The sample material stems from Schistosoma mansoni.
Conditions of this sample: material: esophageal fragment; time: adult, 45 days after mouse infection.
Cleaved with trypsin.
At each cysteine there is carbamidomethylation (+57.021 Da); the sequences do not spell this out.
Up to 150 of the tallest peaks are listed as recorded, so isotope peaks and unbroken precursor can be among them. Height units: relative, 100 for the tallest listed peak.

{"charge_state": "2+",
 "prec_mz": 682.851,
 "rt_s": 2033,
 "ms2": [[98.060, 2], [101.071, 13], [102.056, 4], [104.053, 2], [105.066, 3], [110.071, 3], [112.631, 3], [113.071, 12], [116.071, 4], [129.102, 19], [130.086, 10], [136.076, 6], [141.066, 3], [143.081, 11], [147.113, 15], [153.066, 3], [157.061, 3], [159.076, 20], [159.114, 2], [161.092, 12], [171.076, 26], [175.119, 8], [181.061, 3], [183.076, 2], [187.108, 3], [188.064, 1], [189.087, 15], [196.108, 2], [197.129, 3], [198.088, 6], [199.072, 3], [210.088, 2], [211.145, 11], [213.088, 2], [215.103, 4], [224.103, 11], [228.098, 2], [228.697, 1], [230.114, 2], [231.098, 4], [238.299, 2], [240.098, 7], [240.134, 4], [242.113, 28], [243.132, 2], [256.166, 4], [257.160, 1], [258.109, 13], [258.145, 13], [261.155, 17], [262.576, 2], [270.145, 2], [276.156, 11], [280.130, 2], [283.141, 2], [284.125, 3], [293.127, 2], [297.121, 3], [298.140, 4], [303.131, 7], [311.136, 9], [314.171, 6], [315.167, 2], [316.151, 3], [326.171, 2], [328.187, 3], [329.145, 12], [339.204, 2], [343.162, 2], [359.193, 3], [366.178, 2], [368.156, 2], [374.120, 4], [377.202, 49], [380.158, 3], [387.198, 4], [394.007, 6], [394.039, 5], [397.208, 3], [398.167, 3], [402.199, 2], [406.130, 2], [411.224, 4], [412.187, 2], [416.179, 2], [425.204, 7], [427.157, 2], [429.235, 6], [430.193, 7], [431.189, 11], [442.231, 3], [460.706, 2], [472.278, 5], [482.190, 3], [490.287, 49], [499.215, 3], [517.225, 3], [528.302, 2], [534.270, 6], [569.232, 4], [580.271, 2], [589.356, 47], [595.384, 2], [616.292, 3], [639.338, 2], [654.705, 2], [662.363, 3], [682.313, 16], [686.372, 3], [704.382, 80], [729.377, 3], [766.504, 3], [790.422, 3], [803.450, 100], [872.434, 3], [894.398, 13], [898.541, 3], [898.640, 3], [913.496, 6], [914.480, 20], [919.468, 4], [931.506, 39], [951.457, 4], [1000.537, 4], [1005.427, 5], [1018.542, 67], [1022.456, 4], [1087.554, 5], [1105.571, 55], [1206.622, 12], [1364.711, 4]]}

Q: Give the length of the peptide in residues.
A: 13 amino acid residues.

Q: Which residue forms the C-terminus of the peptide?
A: That is lysine (K).

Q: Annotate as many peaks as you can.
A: 147.113 (y1 +K), 276.156 (y2 +E), 377.202 (y3 +T), 490.287 (y4 +L), 589.356 (y5 +V), 704.382 (y6 +D), 803.450 (y7 +V), 931.506 (y8 +Q), 1018.542 (y9 +S), 1105.571 (y10 +S), 1206.622 (y11 +T), 159.076 (b2 +AS), 129.102 (y1-H2O), 130.086 (y1-NH3), 258.145 (y2-H2O), 359.193 (y3-H2O), 472.278 (y4-H2O), 686.372 (y6-H2O), 913.496 (y8-H2O), 914.480 (y8-NH3), 1000.537 (y9-H2O), 1087.554 (y10-H2O), 141.066 (b2-H2O), 242.113 (b3-H2O), 329.145 (b4-H2O), 416.179 (b5-H2O), 161.092 (internal ST-CO), 171.076 (internal ST-H2O), 187.108 (internal VD-CO), 189.087 (internal ST), 213.088 (internal TE-H2O), 215.103 (internal VD), 231.098 (internal TE), 303.131 (internal SSQ), 314.171 (internal VDV), 315.167 (internal SQV), 328.187 (internal DVL), 343.162 (internal QVD), 402.199 (internal SSQV), 429.235 (internal DVLT), 430.193 (internal SQVD), 442.231 (internal QVDV), 101.071 (Imm-Q), 102.056 (Imm-E)

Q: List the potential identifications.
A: ASTSSQVDVLTEK
Posterior probability: 99%
Competing matches: none

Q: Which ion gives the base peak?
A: Ion y7 is the peak at m/z 803.450: the last 7 residues (VDVLTEK), charge 1+.

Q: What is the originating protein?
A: SH3_10 domain-containing protein (A0A5K4F489), residues 820 to 832.

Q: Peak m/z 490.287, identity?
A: Peak at m/z 490.287, assigned y4: the last 4 residues (LTEK), charge 1+.